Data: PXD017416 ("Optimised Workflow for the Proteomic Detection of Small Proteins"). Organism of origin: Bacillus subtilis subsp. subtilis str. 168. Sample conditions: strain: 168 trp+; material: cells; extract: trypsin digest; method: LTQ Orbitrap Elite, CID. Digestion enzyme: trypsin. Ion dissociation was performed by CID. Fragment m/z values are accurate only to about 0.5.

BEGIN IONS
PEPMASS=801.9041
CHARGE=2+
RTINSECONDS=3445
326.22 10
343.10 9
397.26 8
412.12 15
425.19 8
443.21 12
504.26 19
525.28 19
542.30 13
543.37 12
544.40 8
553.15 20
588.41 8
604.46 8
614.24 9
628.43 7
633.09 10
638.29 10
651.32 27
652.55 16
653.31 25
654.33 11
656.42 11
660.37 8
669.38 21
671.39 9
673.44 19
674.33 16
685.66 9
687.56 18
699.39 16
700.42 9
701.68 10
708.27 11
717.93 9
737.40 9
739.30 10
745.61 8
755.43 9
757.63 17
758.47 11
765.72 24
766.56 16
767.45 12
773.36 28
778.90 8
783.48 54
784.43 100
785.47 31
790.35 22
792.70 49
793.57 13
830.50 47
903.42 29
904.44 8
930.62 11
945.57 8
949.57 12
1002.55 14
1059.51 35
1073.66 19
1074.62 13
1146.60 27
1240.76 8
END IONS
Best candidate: LTEISGGDPELQSTR
Match confidence: 99%
Modifications: none
Elemental formula: C66H111N19O27
Theoretical neutral mass: 1601.7897 Da
Source protein: Uncharacterized phosphatase PhoE (phoE, O07617)
Residues: 147-161
Termini: one end was not made by the enzyme
Ion assignments:
| m/z | ion |
|---|---|
| 792.70 | p-H2O^2 |
| 830.50 | y7 |
| 1059.51 | y10 |
| 773.36 | b8 |
| 1146.60 | y11 |
| 1002.55 | y9 |
| 326.22 | b3-H2O |
| 755.43 | b8-H2O |
| 745.61 | y14^2 |
| 1240.76 | b12 |
| 945.57 | y8 |
| 604.46 | y5 |